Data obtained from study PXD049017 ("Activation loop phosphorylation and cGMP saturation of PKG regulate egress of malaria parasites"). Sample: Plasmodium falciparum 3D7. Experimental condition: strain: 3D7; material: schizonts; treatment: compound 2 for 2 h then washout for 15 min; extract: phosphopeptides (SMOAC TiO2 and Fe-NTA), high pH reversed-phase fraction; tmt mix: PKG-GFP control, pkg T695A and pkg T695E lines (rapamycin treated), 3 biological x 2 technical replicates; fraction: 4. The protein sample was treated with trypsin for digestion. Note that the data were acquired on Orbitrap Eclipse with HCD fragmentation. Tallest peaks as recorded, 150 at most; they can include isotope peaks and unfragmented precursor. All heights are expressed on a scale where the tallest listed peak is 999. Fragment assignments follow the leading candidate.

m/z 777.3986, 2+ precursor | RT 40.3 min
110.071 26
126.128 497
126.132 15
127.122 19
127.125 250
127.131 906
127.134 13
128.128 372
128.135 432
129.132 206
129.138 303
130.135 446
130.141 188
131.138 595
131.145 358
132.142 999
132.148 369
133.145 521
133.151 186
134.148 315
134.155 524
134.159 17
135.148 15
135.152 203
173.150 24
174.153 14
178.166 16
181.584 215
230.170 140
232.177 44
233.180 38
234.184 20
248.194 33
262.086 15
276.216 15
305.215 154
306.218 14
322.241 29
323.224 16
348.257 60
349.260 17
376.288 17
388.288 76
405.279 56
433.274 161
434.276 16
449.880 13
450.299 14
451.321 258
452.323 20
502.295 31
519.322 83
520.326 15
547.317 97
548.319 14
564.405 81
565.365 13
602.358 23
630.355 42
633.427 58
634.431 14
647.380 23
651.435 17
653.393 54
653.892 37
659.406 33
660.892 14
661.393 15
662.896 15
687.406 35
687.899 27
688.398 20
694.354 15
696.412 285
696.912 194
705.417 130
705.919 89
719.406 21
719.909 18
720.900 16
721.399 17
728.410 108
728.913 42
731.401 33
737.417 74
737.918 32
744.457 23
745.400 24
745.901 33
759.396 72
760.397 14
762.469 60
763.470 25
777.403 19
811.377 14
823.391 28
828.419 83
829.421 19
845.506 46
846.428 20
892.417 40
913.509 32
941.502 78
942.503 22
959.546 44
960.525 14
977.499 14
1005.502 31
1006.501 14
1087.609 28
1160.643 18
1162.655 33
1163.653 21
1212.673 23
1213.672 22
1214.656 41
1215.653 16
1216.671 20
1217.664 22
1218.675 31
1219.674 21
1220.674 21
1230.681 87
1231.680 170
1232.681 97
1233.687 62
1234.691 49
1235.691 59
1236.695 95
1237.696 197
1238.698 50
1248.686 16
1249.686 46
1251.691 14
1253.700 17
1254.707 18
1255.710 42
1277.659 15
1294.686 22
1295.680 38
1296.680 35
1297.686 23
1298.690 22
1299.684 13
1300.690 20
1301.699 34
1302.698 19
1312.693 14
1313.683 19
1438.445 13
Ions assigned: {"451.32": "y1", "564.41": "y2", "731.40": "y3", "433.27": "b1", "547.32": "b2", "694.35": "b3", "823.39": "b4", "633.43": "y3-98", "762.47": "y4-98", "630.36": "b3-64", "759.40": "b4-64", "892.42": "b5-98", "1005.50": "b6-98", "405.28": "a1", "519.32": "a2", "728.41": "parent-98(2+)", "745.40": "parent-64(2+)", "777.40": "parent(2+)", "305.22": "whole tag", "126.13": "reporter", "126.13": "reporter", "127.12": "reporter", "127.13": "reporter", "127.13": "reporter", "127.13": "reporter", "128.13": "reporter", "128.14": "reporter", "129.13": "reporter", "129.14": "reporter", "130.14": "reporter", "130.14": "reporter", "131.14": "reporter", "131.15": "reporter", "132.14": "reporter", "132.15": "reporter", "133.15": "reporter", "133.15": "reporter", "134.15": "reporter", "134.16": "reporter", "134.16": "reporter", "135.15": "reporter", "135.15": "reporter", "306.22": "whole tag M+1", "434.28": "b1 M+1", "452.32": "y1 M+1", "520.33": "a2 M+1", "548.32": "b2 M+1", "634.43": "y3-98 M+1", "728.91": "parent-98(2+) M+1", "745.90": "parent-64(2+) M+1", "760.40": "b4-64 M+1", "763.47": "y4-98 M+1", "1006.50": "b6-98 M+1"}
Interpretation: (tmtpro)-QNM(ox)ES(ph)IK(tmtpro) (0.99)
Formula: C50[13C]14H111N12[15N]4O23PS
Theoretical neutral mass: 1552.7817 Da
Mass error: +0.6 ppm
Bonds covered: 6 of 6
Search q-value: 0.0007
Measured neutral mass: 1552.783 Da